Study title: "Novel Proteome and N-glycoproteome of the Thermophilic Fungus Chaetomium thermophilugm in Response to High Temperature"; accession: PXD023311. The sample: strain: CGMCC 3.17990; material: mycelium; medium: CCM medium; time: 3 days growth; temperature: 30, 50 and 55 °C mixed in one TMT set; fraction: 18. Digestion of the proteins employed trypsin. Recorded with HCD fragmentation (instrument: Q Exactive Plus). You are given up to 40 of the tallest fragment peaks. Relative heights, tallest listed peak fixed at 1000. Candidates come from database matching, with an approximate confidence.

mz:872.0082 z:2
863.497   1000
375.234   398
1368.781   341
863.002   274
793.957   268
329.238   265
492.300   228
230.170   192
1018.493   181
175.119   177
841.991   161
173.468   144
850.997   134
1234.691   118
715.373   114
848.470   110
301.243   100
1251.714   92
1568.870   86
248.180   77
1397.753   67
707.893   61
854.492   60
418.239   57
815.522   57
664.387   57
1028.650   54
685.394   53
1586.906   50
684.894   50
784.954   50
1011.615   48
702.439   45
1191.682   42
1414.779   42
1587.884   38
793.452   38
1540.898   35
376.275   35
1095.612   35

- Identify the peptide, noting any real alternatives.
  [TMT6plex]-VYPLLGRPQDSLR
Reliability: 99%

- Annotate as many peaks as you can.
  863.497 precursor-17^2, 375.234 y3, 1368.781 b10, 863.002 precursor-18^2, 329.238 b1, 492.300 b2, 230.170 intact tag, 175.119 y1, 1234.691 y11-17, 715.373 y6, 301.243 a1, 1251.714 y11, 1397.753 y12-17, 707.893 y12^2, 815.522 b5, 1028.650 b7, 685.394 b10^2+i, 684.894 b10^2, 784.954 b12^2, 1011.615 b7-17, 702.439 b4, 1414.779 y12

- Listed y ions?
  y1, y3, y6, y11 and y12.

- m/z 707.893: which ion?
  Ion y12^2 is the peak at m/z 707.893: the last 12 residues (YPLLGRPQDSLR), charge 2+.